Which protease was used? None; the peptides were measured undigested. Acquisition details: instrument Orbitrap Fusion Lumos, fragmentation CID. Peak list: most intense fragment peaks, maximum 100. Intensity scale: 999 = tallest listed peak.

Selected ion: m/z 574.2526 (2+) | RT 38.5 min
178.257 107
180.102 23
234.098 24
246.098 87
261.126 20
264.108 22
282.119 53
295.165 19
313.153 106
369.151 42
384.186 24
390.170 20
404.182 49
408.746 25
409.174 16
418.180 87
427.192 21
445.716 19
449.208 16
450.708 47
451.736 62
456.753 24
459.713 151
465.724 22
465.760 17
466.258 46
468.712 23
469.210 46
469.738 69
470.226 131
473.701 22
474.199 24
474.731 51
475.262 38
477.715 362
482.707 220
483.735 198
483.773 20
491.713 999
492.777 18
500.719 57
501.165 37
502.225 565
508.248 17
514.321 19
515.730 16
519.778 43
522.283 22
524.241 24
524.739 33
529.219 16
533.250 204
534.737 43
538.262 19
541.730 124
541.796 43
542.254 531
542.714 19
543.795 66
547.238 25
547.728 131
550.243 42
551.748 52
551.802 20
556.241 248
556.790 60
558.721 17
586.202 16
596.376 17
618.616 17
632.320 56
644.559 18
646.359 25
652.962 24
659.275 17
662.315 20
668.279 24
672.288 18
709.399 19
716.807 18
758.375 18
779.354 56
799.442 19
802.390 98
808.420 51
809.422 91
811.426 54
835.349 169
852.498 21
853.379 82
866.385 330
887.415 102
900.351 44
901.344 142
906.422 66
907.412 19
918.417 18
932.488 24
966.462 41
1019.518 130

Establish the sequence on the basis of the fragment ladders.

For the precursor at m/z 574.2526 in charge state 2+, the neutral mass is 1146.491 Da.

y series, C-terminal residue first, counted from water plus a proton (19.018):
y2 313.153: +294.135 = tentatively F + F
y4 632.320: +319.167 = a gap that may be R + Y (this step gives no order)
y5 779.354: +147.034 = M(+15.99)
y6 866.385: +87.031 = S
Gap from the last y ion to MH+: 281.11 = an unread stretch

From the N-terminus, the b series, with one proton (1.007) as its origin:
b ion 282.119: +281.112 = an unread stretch
b ion 369.151: +87.032 = S
b ion 672.288: +303.137 = a gap that may be M(+15.99) + R (this step gives no order)
b ion 835.349: +163.061 = Y
From the last b ion up to MH+ less water: 294.14 = tentatively F + F

b 672.288 plus y 632.320 differs from the neutral mass plus two protons by 156.10 = R

Combined: {281.112}SM(+15.99)RY{294.135}. These steps give only the mass of each gap.

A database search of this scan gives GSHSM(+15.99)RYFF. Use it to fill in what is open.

Gap 281.112 -> GSH (281.112)
Gap 294.135 -> FF (294.137)
The peptide's calculated mass is 1146.492 Da.

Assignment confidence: 99%
Identified fragments:
  264.108 b3-H2O
  282.119 b3
  313.153 y2
  369.151 b4
  409.174 b7-H2O^2
  418.180 b7^2
  470.226 y7-CH4SO^2
  482.707 b8-H2O^2
  491.713 b8^2
  502.225 y7^2
  542.254 parent-CH4SO^2
  632.320 y4
  672.288 b6
  779.354 y5
  802.390 y6-CH4SO
  835.349 b7
  866.385 y6
  918.417 b8-CH4SO